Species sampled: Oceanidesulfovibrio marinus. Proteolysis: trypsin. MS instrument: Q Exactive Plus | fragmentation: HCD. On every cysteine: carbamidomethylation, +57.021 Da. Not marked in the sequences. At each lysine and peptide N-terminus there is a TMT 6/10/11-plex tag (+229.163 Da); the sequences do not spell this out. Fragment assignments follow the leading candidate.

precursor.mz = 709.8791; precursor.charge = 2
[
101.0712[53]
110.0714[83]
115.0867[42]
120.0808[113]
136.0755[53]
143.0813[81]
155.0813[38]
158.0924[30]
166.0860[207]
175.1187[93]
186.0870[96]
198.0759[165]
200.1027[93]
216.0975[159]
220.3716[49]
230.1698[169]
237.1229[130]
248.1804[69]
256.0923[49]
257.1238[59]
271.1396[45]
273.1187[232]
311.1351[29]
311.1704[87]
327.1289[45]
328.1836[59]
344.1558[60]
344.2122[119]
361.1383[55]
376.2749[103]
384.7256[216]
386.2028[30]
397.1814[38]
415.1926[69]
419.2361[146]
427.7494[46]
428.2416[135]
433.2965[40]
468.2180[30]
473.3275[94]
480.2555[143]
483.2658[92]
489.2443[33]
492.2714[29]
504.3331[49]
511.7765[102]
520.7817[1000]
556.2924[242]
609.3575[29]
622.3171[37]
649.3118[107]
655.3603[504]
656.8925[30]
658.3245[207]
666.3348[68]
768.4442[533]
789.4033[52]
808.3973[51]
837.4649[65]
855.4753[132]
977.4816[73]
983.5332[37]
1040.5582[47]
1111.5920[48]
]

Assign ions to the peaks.
101.07 (immonium Q) | 120.08 (immonium F) | 166.09 (y1) | 200.10 (internal GAA) | 230.17 (tag ion) | 237.12 (y2) | 257.12 (internal QGA) | 271.14 (internal GAAA) | 273.12 (internal SQG) | 328.18 (internal DVI) | 344.16 (internal SQGA) | 344.21 (b1) | 386.20 (internal ISQG) | 556.29 (b3) | 655.36 (b4) | 768.44 (b5) | 837.46 (b6-H2O) | 855.48 (b6) | 983.53 (b7) | 1040.56 (b8) | 1111.59 (b9)

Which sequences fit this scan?
NPDVISQGAAAF - 99%